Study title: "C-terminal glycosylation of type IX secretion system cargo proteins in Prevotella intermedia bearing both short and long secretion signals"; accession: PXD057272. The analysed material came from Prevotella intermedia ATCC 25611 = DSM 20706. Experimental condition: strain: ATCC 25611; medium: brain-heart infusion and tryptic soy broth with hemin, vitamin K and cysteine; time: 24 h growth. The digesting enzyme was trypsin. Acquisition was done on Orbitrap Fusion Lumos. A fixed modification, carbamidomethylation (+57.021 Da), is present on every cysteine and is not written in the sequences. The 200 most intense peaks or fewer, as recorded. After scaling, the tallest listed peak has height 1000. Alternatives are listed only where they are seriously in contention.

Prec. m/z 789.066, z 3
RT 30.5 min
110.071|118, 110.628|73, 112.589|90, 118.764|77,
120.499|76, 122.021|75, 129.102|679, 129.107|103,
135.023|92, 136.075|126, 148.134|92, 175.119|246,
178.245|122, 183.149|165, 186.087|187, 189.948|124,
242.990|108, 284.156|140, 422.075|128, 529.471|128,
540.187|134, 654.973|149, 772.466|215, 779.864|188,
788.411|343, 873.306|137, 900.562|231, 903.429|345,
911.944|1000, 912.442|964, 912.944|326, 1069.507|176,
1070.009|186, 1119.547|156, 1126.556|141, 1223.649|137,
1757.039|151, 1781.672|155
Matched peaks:
- y(1)+ +R, 175.119
- y(7)+, 772.466
- y(8)+ +K, 900.562
- y(10)+ +CY, 1223.649
- y(16)++, 911.944
- y(19)++ +VTD, 1069.507
- y(16)-NH3++, 903.429
- immonium Y, 136.075
- y(16)++ M+1, 912.442
- y(16)++ M+2, 912.944
- y(19)++ M+1, 1070.009
Shortlist:
1. KVVTDPGDSENCYKGQILSVR 90%
PTMs: only the fixed ones | Elemental formula: C100H165N29O35S | Calculated monoisotopic mass: 2364.1744 Da | From protein: DNA-directed RNA polymerase subunit beta' (rpoC, A0A2G9IHY2) | Position in protein: 1311-1331 | Order not fixed by the main ion series: K1-V2, V3-D5, P6-N11, C12-Y13, G15-V20